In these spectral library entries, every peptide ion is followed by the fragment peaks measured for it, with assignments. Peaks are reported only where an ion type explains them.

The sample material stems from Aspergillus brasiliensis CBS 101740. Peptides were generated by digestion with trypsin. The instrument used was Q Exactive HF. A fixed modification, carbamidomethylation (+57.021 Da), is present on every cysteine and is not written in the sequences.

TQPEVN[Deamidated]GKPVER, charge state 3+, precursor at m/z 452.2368
175.119 : 678 = y1
186.123 : 232 = internal GK
199.107 : 576 = internal PE-CO
227.102 : 999 = internal PE
230.112 : 468 = b2
250.645 : 331 = y4 2+
400.718 : 234 = y7 2+
500.285 : 967 = y4
563.297 : 758 = y10 2+
685.400 : 534 = y6
800.428 : 533 = y7
899.488 : 703 = y8
1028.526 : 233 = y9
Match confidence: 0.99

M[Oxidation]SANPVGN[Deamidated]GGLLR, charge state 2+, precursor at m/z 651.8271
169.134 : 71 = internal PV-CO
171.078 : 54 = b2-CH4SO
175.120 : 97 = y1
197.128 : 43 = internal PV
207.080 : 121 = a2
217.064 : 92 = b2-H2O
235.074 : 490 = b2
242.113 : 57 = b3-CH4SO
288.101 : 51 = b3-H2O
306.109 : 228 = b3
356.159 : 42 = b4-CH4SO
392.161 : 72 = a4
403.126 : 44 = b4-NH3
420.153 : 216 = b4
442.254 : 141 = y9 2+
515.330 : 449 = y5
630.355 : 123 = y6
687.379 : 437 = y7
786.452 : 112 = y8
883.499 : 999 = y9
997.537 : 255 = y10
1068.572 : 87 = y11
Match confidence: 0.99